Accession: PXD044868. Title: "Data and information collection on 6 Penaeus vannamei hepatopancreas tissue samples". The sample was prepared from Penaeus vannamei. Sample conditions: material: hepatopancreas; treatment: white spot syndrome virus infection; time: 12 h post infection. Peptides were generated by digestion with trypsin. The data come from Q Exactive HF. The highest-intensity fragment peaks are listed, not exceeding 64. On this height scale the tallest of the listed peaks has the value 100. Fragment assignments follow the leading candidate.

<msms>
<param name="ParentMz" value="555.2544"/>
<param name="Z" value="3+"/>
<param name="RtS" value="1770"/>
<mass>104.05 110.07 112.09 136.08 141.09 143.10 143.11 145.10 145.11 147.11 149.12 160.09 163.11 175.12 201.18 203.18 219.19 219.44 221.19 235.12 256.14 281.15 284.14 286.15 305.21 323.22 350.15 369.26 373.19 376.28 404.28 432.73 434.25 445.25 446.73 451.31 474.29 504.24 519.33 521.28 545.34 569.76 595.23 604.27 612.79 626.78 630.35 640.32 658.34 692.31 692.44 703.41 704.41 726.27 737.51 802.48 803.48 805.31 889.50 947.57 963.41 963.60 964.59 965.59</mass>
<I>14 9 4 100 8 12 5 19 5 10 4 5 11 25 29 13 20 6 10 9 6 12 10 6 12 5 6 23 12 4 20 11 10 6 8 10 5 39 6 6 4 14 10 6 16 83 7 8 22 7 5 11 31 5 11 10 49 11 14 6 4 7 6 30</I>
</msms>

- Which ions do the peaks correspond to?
  281.15: y2 +YV, 521.28: b2 +[iTRAQ8plex]-ES, 658.34: b3 +H, 446.73: b5²⁺ +PH, 504.24: b6²⁺ +D, 569.76: b7²⁺ +M, 626.78: b8²⁺ +N, 692.31: b9²⁺ +M, 630.35: a3, 350.15: internal PHD, 104.05: imm. M, 110.07: imm. H, 136.08: imm. Y, 305.21: tag ion

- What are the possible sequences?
  1. [iTRAQ8plex]-ESHPHDMNMYV (prob. 99%)

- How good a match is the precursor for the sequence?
  Calculated m/z: 555.2552; error: -1.4 ppm.

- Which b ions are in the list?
  b2, b3, b5, b6, b7, b8 and b9.

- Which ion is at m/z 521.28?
  m/z 521.28, ion b2, the first 2 residues (ES), charge 1+.

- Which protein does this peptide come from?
  CTLU (A0A6B9D0F3), residues 121 to 131; it is shared, with other genes numbering 1.